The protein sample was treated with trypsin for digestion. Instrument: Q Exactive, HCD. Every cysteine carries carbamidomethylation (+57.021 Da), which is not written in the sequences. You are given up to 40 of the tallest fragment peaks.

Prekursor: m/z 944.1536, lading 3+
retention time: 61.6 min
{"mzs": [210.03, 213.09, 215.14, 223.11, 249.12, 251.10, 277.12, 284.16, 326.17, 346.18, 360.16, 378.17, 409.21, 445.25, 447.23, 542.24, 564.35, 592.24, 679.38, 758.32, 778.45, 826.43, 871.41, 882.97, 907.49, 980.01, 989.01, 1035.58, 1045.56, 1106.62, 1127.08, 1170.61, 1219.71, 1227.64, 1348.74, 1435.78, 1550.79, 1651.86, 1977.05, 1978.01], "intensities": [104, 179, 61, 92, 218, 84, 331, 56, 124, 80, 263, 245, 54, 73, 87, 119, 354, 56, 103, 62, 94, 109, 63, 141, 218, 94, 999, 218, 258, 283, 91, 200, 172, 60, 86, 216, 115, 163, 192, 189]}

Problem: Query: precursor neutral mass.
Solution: Computed: 2829.439 Da. Method: (m/z − 1.00728) × 3.

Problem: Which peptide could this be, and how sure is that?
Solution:
  FETLSYLPDLTDSELAKEVDYLIR: 99%

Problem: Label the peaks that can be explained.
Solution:
y(4): 564.35
y(5) +D: 679.38
y(6) +V: 778.45
y(7) +E: 907.49
y(8) +K: 1035.58
y(9) +A: 1106.62
y(10) +L: 1219.71
y(11) +E: 1348.74
y(12) +S: 1435.78
y(13) +D: 1550.79
y(14) +T: 1651.86
y(14)++: 826.43
y(15)++ +L: 882.97
y(17)++ +PD: 989.01
y(18)++ +L: 1045.56
y(19)++ +Y: 1127.08
y(20)++ +S: 1170.61
b(2) +FE: 277.12
b(3) +T: 378.17
y(7)-H2O++: 445.25
y(17)-H2O++: 980.01
b(3)-H2O: 360.16
a(2): 249.12
int. PD: 213.09
int. TL: 215.14
int. SY-CO: 223.11
int. SY: 251.10
int. LPD: 326.17
int. PDLTD: 542.24

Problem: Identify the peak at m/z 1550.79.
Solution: Identity of m/z 1550.79: y(13) - the last 13 residues (DSELAKEVDYLIR), charge 1+.

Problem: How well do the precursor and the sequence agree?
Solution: By calculation the m/z is 944.1514, which means an error of +2.3 ppm.

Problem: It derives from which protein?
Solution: Ribulose bisphosphate carboxylase small subunit 1A, chloroplastic (RBCS-1A, P10795), residues 67 to 90; it is shared, with other genes numbering 1.